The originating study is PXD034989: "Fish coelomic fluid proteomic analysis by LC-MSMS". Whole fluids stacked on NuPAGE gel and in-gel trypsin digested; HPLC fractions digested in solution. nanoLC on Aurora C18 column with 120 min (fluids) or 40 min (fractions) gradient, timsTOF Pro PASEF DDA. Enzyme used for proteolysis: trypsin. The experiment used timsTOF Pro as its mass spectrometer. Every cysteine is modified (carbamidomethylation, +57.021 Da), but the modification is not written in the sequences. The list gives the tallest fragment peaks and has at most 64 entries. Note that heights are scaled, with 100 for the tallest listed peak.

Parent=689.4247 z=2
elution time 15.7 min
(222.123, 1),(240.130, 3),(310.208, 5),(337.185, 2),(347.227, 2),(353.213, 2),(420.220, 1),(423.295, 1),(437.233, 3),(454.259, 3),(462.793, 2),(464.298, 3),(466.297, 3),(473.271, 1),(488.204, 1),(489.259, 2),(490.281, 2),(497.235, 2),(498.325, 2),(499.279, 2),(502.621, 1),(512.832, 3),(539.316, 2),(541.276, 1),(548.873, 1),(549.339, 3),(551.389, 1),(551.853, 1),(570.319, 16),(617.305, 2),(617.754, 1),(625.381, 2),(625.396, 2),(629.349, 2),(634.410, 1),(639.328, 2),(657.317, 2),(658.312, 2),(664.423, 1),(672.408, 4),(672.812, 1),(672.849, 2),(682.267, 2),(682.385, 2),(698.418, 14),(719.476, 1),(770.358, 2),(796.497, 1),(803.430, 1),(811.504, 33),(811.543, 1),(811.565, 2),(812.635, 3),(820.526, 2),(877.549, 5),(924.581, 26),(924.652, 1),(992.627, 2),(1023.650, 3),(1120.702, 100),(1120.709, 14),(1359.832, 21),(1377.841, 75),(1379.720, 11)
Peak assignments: 240.130 (b2-18) | 310.208 (int PVI) | 337.185 (b3-18) | 423.295 (int PVIL) | 437.233 (b4-17) | 454.259 (b4) | 462.793 (y9^2) | 473.271 (y5) | 549.339 (b5-18) | 551.389 (int PVILK) | 551.853 (y11-18^2) | 570.319 (y6) | 698.418 (y7) | 811.504 (y8) | 924.581 (y9) | 1023.650 (y10) | 1120.709 (y11) | 1377.841 (prec)
Call: EKPVILKPATGPK
Posterior probability: 0.50
Could also be: EKPVIIKPATGPK 0.50
Mass alone cannot separate the I and L versions.
Measured neutral mass: 1376.835 Da